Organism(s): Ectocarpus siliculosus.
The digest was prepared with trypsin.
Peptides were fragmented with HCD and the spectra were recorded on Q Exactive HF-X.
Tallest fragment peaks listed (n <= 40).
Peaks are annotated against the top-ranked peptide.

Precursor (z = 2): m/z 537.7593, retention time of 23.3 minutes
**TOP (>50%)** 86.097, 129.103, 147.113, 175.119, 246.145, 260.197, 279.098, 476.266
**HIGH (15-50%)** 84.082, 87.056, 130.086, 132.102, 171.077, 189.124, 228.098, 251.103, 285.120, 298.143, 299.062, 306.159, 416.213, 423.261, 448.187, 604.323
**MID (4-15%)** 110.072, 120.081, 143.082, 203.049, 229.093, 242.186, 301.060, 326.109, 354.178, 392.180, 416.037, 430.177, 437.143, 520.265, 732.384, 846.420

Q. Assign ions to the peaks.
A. 86.097 -> imm(L/I), 87.056 -> a2, 175.119 -> y1, 229.093 -> b3, 306.159 -> y2, 326.109 -> b4-NH3, 476.266 -> y4, 604.323 -> y5, 732.384 -> y6, 846.420 -> y7

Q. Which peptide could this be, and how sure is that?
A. GGNNQQGIMR, 99%

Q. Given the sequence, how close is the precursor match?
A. m/z (calc) = 537.7591; error = +0.4 ppm.

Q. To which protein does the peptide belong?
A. Protein transport protein Sec61 subunit beta (Esi_0064_0104, D8LRD4), residues 21 to 30.

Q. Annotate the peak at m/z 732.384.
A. At m/z 732.384: y6, corresponding to the last 6 residues (QQGIMR), charge 1+.